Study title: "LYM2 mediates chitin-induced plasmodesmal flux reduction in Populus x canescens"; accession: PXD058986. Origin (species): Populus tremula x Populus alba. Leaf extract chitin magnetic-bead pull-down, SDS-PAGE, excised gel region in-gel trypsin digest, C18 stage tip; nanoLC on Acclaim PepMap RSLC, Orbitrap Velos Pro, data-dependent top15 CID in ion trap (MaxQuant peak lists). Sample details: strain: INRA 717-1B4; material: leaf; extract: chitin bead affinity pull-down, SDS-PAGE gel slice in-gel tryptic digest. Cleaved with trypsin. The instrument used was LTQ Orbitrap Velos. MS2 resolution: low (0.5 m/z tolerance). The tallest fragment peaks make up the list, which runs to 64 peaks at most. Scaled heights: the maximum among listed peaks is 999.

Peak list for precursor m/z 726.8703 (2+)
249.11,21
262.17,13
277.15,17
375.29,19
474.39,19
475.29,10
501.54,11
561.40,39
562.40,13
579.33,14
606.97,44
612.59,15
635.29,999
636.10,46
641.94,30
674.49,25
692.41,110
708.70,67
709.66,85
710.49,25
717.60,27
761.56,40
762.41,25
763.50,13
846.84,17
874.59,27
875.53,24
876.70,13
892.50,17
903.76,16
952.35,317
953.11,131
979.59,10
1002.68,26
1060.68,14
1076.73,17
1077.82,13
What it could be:
1) DNFSDLSLSVISR	0.90
Formula: C62H101N17O23
Monoisotopic mass: 1451.7256 Da
Error: +0.3 ppm
Bond coverage: 6 of 12
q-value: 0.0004
Order taken from the database: D1-D5, I11-R13
Ions assigned:
249.11,21 = n/a
262.17,13 = n/a
277.15,17 = n/a
375.29,19 = y_3
474.39,19 = y_4
475.29,10 = n/a
501.54,11 = n/a
561.40,39 = y_5
562.40,13 = n/a
579.33,14 = b_5
606.97,44 = n/a
612.59,15 = n/a
635.29,999 = n/a
636.10,46 = n/a
641.94,30 = n/a
674.49,25 = y_6
692.41,110 = b_6
708.70,67 = n/a
709.66,85 = n/a
710.49,25 = n/a
717.60,27 = n/a
761.56,40 = y_7
762.41,25 = n/a
763.50,13 = n/a
846.84,17 = n/a
874.59,27 = y_8
875.53,24 = n/a
876.70,13 = n/a
892.50,17 = b_8
903.76,16 = n/a
952.35,317 = n/a
953.11,131 = n/a
979.59,10 = n/a
1002.68,26 = n/a
1060.68,14 = n/a
1076.73,17 = n/a
1077.82,13 = n/a